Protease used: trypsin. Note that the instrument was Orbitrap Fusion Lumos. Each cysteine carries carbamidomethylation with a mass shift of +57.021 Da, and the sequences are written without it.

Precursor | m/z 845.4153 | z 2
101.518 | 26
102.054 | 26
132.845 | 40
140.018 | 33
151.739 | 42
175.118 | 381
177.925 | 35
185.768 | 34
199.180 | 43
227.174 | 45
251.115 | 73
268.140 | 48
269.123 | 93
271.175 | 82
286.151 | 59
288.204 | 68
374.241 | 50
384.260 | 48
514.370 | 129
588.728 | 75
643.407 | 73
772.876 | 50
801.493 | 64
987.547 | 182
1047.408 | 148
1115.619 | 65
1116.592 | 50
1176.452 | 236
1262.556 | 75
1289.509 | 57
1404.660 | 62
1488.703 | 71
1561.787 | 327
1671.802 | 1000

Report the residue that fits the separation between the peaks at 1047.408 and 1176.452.
The gap comes to 129.044. The residue that fits is glutamate (E), residue mass 129.043.

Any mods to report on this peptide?
No modification to report.

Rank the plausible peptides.
#1 ERECQSQEELLLR	0.99

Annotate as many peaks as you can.
102.05,a1
175.12,y1
199.18,LL-CO internal
227.17,LL internal
268.14,b2-H2O
269.12,b2-NH3
271.18,y2-NH3
286.15,b2
288.20,y2
384.26,y3-NH3
514.37,y4
588.73,b9²⁺
643.41,y5
987.55,y8
1047.41,b8
1115.62,y9
1176.45,b9
1404.66,y11

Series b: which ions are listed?
b2, b8 and b9.